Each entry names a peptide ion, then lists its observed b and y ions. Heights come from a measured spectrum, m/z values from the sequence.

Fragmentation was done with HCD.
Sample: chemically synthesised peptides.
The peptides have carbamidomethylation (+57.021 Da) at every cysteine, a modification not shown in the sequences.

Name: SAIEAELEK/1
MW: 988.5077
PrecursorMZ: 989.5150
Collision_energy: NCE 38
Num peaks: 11
147.113 61 y1
159.076 47 b2
272.160 100 b3
276.155 57 y2
389.239 65 y3
401.203 71 b4
472.240 50 b5
518.282 27 y4
589.319 30 y5
601.283 23 b6
718.362 14 y6

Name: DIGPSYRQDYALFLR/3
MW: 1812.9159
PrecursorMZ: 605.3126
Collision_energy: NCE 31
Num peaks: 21
175.119 4 y1
218.139 1 y3 2+
229.118 8 b2
274.681 1 y4 2+
286.140 2 b3
288.203 1 y2
383.193 1 b4
435.271 5 y3
470.225 2 b5
548.355 6 y4
591.325 1 y9 2+
619.393 5 y5
672.857 4 y10 2+
690.333 1 b12 2+
716.373 11 y11 2+
764.899 19 y12 2+
782.456 7 y6
793.410 100 y13 2+
897.483 1 y7
1025.542 1 y8
1032.474 1 b9

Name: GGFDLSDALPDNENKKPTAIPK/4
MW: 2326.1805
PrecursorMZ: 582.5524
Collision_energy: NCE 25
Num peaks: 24
115.050 2 b2
147.113 2 y1
244.166 7 y2
262.119 6 b3
377.146 10 b4
484.600 36 y13 3+
490.230 6 b5
522.295 5 y14 3+
545.974 2 y15 3+
584.316 6 y16 3+
613.327 24 y17 3+
620.356 3 y11 2+
626.387 2 y6
651.021 15 y18 3+
677.870 3 y12 2+
689.364 17 y19 3+
692.289 3 b7
726.396 100 y13 2+
738.386 2 y20 3+
763.326 12 b8
782.938 8 y14 2+
818.457 7 y15 2+
875.970 5 y16 2+
919.486 10 y17 2+

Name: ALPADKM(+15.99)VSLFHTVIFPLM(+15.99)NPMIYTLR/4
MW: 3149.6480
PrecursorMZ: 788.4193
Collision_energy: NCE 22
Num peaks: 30
175.119 6 y1
185.128 4 b2
288.203 3 y2
389.251 5 y3
447.249 58 y7 2+
504.271 23 y8 2+
552.314 31 y4
577.788 23 y9 2+
596.324 7 b16 3+
628.674 17 b17 3+
663.847 2 b12 2+
665.398 23 y5
682.857 18 y11 2+
714.371 5 b13 2+
715.381 36 b19 3+
753.395 13 b20 3+
756.391 3 y12 2+
763.905 6 b14 2+
770.411 17 y19 3+
785.746 7 b21 3+
796.439 14 y6
820.447 36 b15 2+
893.491 56 y7
893.982 100 b16 2+
989.516 3 y25 3+
999.050 37 b18 2+
1007.534 37 y8
1072.568 15 b19 2+
1129.589 25 b20 2+
1154.570 11 y9

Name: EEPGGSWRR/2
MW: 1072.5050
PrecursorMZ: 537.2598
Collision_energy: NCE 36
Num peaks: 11
175.119 13 y1
259.092 4 b2
302.669 1 y4 2+
331.180 1 y5 2+
331.220 1 y2
359.691 2 y6 2+
408.217 100 y7 2+
472.738 10 y8 2+
517.299 1 y3
815.427 8 y7
899.401 3 b8

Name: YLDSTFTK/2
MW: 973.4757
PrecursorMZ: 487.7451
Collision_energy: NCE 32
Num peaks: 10
147.113 8 y1
248.160 31 y2
277.155 15 b2
392.182 4 b3
395.229 17 y3
406.213 1 y7 2+
496.277 8 y4
583.309 24 y5
698.336 100 y6
811.420 30 y7

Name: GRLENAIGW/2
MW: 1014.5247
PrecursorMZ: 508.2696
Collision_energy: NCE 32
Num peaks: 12
205.097 64 y1
214.130 2 b2
262.119 98 y2
285.653 1 b5 2+
321.172 3 b6 2+
327.214 1 b3
375.203 2 y3
456.257 7 b4
570.299 16 b5
641.337 100 b6
754.421 90 b7
811.442 53 b8

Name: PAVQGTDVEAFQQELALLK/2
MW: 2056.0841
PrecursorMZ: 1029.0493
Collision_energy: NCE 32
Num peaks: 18
147.113 18 y1
169.097 100 b2
260.197 24 y2
268.166 77 b3
373.281 16 y3
396.224 52 b4
444.318 29 y4
453.246 16 b5
557.402 20 y5
686.445 15 y6
814.503 15 y7
942.562 24 y8
1089.630 34 y9
1160.667 43 y10
1289.710 67 y11
1388.778 25 y12
1503.805 24 y13
1661.875 58 y15

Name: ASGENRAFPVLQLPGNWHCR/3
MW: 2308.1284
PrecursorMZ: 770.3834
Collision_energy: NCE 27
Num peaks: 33
159.076 1 b2
175.119 2 y1
335.150 4 y2
415.180 1 y6 2+
417.199 2 b8 2+
463.706 43 y7 2+
465.725 10 b9 2+
472.209 3 y3
515.259 13 b10 2+
520.248 8 y8 2+
571.801 19 b11 2+
584.277 2 y9 2+
635.831 27 b12 2+
640.819 3 y10 2+
658.288 2 y4
686.322 2 b7
692.373 12 b13 2+
738.880 5 y12 2+
772.331 2 y5
829.352 5 y6
833.390 20 b8
919.471 2 b17 2+
926.405 100 y7
930.443 1 b9
988.000 1 b18 2+
1029.511 17 b10
1039.489 13 y8
1047.526 1 y17 2+
1142.595 12 b11
1167.548 7 y9
1270.654 13 b12
1280.632 2 y10
1383.738 9 b13

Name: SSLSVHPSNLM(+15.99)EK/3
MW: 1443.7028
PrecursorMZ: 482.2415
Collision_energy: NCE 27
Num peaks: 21
147.113 3 y1
175.071 32 b2
276.155 3 y2
288.155 3 b3
306.161 6 b6 2+
375.187 1 b4
417.705 18 y7 2+
423.191 2 y3
486.234 37 y8 2+
535.769 8 y9 2+
536.275 5 y4
579.285 74 y10 2+
611.315 1 b6
635.827 100 y11 2+
650.318 2 y5
679.343 33 y12 2+
737.350 5 y6
834.403 67 y7
971.461 7 y8
1070.530 1 y9
1157.562 1 y10

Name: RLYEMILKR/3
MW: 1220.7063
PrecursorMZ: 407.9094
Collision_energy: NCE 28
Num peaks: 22
175.119 19 y1
208.653 7 y3 2+
265.195 9 y4 2+
270.192 7 b2
281.653 3 b4 2+
303.214 27 y2
330.715 15 y5 2+
347.173 1 b5 2+
395.236 1 y6 2+
403.715 1 b6 2+
416.298 100 y3
433.256 25 b3
476.768 1 y7 2+
529.382 50 y4
533.310 3 y8 2+
562.298 86 b4
660.423 15 y5
693.339 65 b5
789.465 3 y6
806.423 12 b6
919.507 1 b7
952.528 1 y7

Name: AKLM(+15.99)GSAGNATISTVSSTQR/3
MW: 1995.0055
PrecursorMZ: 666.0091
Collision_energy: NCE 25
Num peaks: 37
175.119 4 y1
200.139 5 b2
303.178 3 y2
313.223 1 b3
339.182 2 y6 2+
389.706 2 y7 2+
404.225 7 y3
423.711 6 b9 2+
433.222 4 y8 2+
459.229 20 b10 2+
460.259 5 b4
489.764 4 y9 2+
491.257 27 y4
509.753 33 b11 2+
517.280 1 b5
540.288 2 y10 2+
566.295 14 b12 2+
578.289 100 y5
604.312 3 b6
609.811 12 b13 2+
660.335 25 b14 2+
675.349 3 b7
677.358 46 y6
709.869 1 b15 2+
732.371 2 b8
753.385 4 b16 2+
778.405 33 y7
846.414 7 b9
847.425 7 b18 2+
865.437 100 y8
917.451 12 b10
978.521 18 y9
1018.499 23 b11
1079.569 5 y10
1131.583 7 b12
1218.615 1 b13
1319.662 1 b14

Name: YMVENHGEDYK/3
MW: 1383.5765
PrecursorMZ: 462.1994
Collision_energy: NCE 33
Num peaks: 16
147.113 88 y1
295.111 21 b2
310.176 100 y2
374.667 12 y6 2+
425.203 13 y3
431.688 23 y7 2+
496.209 22 y8 2+
545.744 56 y9 2+
554.246 5 y4
611.264 85 y10 2+
611.267 85 y5
748.326 23 y6
862.369 23 y7
991.412 18 y8
1075.415 3 b9
1090.480 6 y9

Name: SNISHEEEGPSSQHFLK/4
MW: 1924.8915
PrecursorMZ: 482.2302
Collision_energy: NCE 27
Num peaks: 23
147.113 22 y1
202.082 58 b2
204.136 2 y3 2+
260.197 6 y2
315.166 18 b3
315.171 18 y8 3+
334.179 8 y9 3+
380.211 5 y6 2+
407.265 6 y3
423.727 6 y7 2+
472.253 50 y8 2+
500.764 51 y9 2+
508.907 32 y13 3+
537.918 100 y14 3+
544.324 7 y4
565.285 14 y10 2+
575.613 88 y15 3+
613.627 17 y16 3+
629.807 6 y11 2+
694.328 9 y12 2+
759.415 9 y6
806.374 9 y14 2+
846.447 7 y7